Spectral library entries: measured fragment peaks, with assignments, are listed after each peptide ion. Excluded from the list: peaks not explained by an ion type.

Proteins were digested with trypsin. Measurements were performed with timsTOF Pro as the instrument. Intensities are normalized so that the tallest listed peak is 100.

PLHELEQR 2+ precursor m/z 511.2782
303.180 ... 8 y(2)
348.206 ... 4 b(3)
380.196 ... 4 int. LHE
432.223 ... 7 y(3)
477.246 ... 4 b(4)
509.237 ... 4 int. HELE
545.305 ... 28 y(4)
656.337 ... 9 y(5)-H2O
674.349 ... 75 y(5)
719.370 ... 5 b(6)
793.404 ... 3 y(6)-H2O
794.378 ... 5 y(6)-NH3
811.409 ... 100 y(6)
907.462 ... 2 y(7)-NH3
924.493 ... 30 y(7)
Probability correct: 0.99

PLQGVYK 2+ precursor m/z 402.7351
299.171 ... 34 int. LQG
310.177 ... 100 y(2)
339.202 ... 25 b(3)
396.226 ... 49 b(4)
398.240 ... 25 int. LQGV
409.244 ... 19 y(3)
466.265 ... 57 y(4)
478.262 ... 8 b(5)-NH3
577.300 ... 79 y(5)-NH3
594.323 ... 46 y(5)
707.412 ... 53 y(6)
Probability correct: 0.99